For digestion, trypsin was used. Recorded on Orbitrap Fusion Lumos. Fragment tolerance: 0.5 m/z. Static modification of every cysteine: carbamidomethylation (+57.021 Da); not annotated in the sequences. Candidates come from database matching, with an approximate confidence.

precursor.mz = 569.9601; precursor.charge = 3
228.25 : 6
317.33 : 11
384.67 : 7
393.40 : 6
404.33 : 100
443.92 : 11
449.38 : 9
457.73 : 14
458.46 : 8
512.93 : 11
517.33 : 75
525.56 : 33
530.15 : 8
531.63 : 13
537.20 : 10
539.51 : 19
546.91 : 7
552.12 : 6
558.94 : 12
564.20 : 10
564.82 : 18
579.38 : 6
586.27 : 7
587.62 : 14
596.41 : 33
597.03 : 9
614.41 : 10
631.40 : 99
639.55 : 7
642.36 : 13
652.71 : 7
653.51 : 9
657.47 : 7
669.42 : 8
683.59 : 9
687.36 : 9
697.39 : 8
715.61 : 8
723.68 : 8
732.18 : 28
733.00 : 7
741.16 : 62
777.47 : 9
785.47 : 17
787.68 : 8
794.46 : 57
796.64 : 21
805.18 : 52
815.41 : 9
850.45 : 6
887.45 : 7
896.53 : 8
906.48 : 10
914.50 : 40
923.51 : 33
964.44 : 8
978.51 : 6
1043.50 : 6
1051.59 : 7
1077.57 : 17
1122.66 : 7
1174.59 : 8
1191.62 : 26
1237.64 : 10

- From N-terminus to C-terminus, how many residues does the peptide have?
  15 residues.

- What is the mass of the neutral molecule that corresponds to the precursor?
  Applying (m/z − 1.00728) × 3 yields 1706.858 Da.

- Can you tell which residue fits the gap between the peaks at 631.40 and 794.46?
  It works out to 163.06, which fits tyrosine (Y) (residue mass 163.06).

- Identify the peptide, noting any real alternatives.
  VKDKDAQEYNISAAR
Match confidence: very high

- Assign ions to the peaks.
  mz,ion
228.25,b2
317.33,y3
393.40,b7^2+
404.33,y4
457.73,b8^2+
517.33,y5
537.20,y14^3+
539.51,b9^2+
564.20,prec-H2O^3+
586.27,b5
596.41,b10^2+
614.41,y6-NH3
631.40,y6
657.47,b6
683.59,y12^2+
687.36,b12-H2O^2+
732.18,b13^2+ or y13-H2O^2+
741.16,y13^2+
777.47,y7-NH3
785.47,b7
794.46,y7
805.18,y14^2+
896.53,b8-H2O
906.48,y8-NH3
914.50,b8
923.51,y8
1051.59,y9
1077.57,b9
1122.66,y10
1174.59,b10-NH3
1191.62,b10
1237.64,y11

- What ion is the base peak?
  At m/z 404.33: y4, corresponding to the last 4 residues (SAAR), charge 1+.